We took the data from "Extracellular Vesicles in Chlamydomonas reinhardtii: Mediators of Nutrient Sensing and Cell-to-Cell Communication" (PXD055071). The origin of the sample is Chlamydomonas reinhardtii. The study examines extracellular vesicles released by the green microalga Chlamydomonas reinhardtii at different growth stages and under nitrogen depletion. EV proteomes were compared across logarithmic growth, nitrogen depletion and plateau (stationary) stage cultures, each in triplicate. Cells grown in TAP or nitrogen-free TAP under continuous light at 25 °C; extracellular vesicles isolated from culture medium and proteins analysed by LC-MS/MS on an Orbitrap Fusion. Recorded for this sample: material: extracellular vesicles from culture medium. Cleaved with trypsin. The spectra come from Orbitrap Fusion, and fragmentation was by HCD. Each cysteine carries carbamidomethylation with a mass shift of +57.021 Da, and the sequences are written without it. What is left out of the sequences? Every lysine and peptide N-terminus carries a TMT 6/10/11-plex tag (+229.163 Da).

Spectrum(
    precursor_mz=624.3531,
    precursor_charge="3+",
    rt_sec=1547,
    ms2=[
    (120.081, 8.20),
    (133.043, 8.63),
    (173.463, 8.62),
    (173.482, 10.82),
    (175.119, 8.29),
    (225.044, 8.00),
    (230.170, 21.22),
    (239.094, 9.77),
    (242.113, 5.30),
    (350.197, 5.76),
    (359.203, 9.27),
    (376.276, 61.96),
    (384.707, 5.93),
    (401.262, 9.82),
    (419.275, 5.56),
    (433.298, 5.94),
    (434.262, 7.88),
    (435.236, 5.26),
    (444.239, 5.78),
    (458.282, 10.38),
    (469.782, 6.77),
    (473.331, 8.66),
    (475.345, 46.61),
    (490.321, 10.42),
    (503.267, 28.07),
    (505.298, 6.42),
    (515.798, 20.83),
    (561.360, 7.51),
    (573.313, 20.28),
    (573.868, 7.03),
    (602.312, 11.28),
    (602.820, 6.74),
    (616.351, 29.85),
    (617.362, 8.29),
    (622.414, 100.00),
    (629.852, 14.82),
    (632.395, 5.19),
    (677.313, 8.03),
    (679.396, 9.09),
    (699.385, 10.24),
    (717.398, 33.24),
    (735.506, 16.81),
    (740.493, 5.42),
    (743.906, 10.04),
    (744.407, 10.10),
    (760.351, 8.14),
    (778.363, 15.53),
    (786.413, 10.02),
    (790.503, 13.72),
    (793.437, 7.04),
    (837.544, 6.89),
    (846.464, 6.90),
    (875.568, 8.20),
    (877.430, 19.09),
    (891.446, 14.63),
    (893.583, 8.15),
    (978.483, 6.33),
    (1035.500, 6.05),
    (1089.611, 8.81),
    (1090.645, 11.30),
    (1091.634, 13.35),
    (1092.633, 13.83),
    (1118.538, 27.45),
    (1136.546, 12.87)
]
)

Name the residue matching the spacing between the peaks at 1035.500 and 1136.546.
Between the peaks lies a gap of 101.046, matching threonine (T), for which the residue mass is 101.048.

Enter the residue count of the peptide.
The peptide is 13 residues long.

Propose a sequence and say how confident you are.
SADITCTGTIFVK - 99%

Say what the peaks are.
120.081 F immonium
133.043 C(cam) immonium
230.170 whole tag
376.276 y1
475.345 y2
503.267 b3
616.351 b4
622.414 y3
699.385 b5-H2O
717.398 b5
877.430 b6
978.483 b7
1035.500 b8
1118.538 b9-H2O
1136.546 b9

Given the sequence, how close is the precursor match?
The m/z should be 624.3498 in theory, so the error is +5.3 ppm.

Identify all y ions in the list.
y1, y2 and y3.